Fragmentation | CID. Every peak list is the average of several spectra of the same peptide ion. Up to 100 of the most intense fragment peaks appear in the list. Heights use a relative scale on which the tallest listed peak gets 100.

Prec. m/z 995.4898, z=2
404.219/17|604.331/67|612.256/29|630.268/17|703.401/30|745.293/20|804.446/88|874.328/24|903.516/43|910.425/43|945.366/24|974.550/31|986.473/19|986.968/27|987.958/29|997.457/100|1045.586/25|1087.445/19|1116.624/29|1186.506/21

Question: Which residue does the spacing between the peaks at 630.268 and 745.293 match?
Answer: The gap equals 115.025 and corresponds to aspartate (D), which has a residue mass of 115.027.

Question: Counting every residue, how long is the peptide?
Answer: It contains 21 residues.

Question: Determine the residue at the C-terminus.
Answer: That is arginine (R).

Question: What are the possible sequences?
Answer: AVEN[Deamidated]GSADEAAAVTVTVTGAR [confident]

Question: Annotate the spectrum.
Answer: 404.219 y4, 604.331 y6, 703.401 y7, 804.446 y8, 903.516 y9, 974.550 y10, 1045.586 y11, 1116.624 y12, 910.425 y19++, 630.268 b7, 745.293 b8, 874.328 b9, 945.366 b10, 1087.445 b12, 1186.506 b13, 612.256 b7-H2O, 986.473 p-H2O++, 986.968 p-NH3++

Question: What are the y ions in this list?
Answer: y4, y6, y7, y8, y9, y10, y11, y12 and y19.

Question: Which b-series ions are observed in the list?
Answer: b7, b8, b9, b10, b12 and b13.

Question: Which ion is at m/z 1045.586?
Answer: m/z 1045.586 is y11: the last 11 residues (AAVTVTVTGAR), charge 1+.